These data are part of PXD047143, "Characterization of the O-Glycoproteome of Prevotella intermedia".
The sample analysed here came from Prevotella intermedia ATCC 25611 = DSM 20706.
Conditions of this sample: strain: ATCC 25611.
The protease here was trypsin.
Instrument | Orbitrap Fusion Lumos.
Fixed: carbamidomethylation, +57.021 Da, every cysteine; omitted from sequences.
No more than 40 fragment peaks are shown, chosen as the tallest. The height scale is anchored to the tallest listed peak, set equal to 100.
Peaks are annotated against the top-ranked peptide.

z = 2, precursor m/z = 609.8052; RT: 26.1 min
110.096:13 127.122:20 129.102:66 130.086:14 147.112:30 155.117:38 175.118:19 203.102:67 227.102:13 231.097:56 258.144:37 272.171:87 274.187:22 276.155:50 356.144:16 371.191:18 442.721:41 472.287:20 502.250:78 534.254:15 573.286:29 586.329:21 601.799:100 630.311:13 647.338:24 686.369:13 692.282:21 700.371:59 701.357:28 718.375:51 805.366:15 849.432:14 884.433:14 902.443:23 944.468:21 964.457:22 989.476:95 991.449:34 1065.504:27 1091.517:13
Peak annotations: 175.118 [y(1)]; 692.282 [y(6)]; 805.366 [y(7)]; 991.449 [y(8)]
Suggested sequence: KVWLASDEDR
Reliability: highly likely
Modifications: none
Molecular formula: C53H83N15O18
Precursor error: -6.7 ppm
Cleavages seen: 4 of 9
Protein: DNA topoisomerase 1 (topA, A0A2D3L6X6)
Protein positions: 94-103
Observed mass: 1217.596 Da